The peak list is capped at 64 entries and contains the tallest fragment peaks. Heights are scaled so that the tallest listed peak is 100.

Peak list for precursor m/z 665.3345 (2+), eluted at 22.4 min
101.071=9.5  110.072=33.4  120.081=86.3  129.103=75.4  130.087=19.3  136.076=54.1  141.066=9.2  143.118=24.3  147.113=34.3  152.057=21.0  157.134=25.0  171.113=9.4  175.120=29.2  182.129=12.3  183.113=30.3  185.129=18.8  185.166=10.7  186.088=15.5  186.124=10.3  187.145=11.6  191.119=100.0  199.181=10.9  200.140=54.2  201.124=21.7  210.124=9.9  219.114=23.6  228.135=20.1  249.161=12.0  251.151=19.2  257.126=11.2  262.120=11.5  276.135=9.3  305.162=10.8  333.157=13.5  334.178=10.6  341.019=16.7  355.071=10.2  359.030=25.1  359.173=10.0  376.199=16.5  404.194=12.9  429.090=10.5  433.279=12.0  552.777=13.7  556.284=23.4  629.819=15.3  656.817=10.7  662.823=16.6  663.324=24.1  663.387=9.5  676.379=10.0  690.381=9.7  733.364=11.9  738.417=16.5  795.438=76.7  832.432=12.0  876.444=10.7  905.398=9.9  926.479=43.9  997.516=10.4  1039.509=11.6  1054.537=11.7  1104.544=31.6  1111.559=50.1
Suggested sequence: AFGGAMGGFTTGKK 99%
Chemical formula: C59H92N16O17S | Calculated monoisotopic mass: 1328.6547 Da | Residues whose order the peaks leave open: G8-T10, T11-K13
Peaks accounted for: 147.113 is y(1)+; 433.279 is y(4)+; 738.417 is y(7)+; 795.438 is y(8)+; 926.479 is y(9)+; 997.516 is y(10)+; 1054.537 is y(11)+; 1111.559 is y(12)+; 556.284 is y(12)++; 629.819 is y(13)++; 219.114 is b(2)+; 276.135 is b(3)+; 333.157 is b(4)+; 404.194 is b(5)+; 129.103 is y(1)-H2O+; 130.087 is y(1)-NH3+; 663.387 is y(6)-H2O+; 191.119 is a(2)+; 305.162 is a(4)+; 376.199 is a(5)+; 656.817 is precursor-NH3++; 186.088 is internal GGA; 186.124 is internal GK; 262.120 is internal FGG; 120.081 is immonium F

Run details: Recorded for this sample: organism: mouse cecal microbiota; treatment: 100% U-13C glucose labelling; medium: deoxygenated M9 medium with 0.3 g/L sodium thioglycolate; setting: anaerobic incubation. Proteins were digested with trypsin. Recorded with HCD fragmentation (instrument: Orbitrap Fusion Lumos).